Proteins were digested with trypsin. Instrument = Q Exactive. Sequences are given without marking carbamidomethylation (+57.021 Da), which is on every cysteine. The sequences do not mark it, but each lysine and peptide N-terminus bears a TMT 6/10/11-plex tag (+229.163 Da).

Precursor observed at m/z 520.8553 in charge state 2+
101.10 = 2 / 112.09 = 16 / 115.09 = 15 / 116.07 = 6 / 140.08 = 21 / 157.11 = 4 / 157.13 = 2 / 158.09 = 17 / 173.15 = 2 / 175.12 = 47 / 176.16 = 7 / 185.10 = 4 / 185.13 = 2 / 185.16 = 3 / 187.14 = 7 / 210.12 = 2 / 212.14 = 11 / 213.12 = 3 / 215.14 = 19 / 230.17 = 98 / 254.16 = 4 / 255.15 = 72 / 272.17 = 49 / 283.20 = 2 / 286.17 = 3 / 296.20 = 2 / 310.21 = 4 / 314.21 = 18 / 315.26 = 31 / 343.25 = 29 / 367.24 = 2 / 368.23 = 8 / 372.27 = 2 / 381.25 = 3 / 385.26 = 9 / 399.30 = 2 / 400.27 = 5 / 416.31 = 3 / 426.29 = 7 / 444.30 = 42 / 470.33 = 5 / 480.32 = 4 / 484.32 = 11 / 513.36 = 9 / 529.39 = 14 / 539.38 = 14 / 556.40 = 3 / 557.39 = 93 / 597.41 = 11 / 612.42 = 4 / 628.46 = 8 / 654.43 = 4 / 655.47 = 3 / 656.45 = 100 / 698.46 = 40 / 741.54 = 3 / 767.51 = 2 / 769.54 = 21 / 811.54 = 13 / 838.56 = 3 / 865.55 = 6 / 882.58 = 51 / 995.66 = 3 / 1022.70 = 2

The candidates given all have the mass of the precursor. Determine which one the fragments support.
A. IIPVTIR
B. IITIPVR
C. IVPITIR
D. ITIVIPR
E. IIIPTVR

D, ITIVIPR. b and y ions matched in the spectrum: 3 for A, 6 for B, 4 for C, 11 for D and 4 for E.

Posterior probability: 99%
What each peak is: 112.09: imm(R-NH3) | 157.11: y1-H2O | 158.09: y1-NH3 | 175.12: y1 | 187.14: internal-TI-CO | 215.14: internal-TI | 230.17: intact tag | 254.16: y2-H2O | 255.15: y2-NH3 | 272.17: y2 | 296.20: internal-TIV-H2O | 310.21: internal-VIP | 314.21: internal-TIV | 315.26: a1 | 343.25: b1 | 368.23: y3-NH3 | 385.26: y3 | 416.31: a2 | 426.29: b2-H2O | 444.30: b2 | 484.32: y4 | 529.39: a3 | 539.38: b3-H2O | 557.39: b3 | 597.41: y5 | 628.46: a4 | 656.45: b4 | 698.46: y6 | 741.54: a5 | 769.54: b5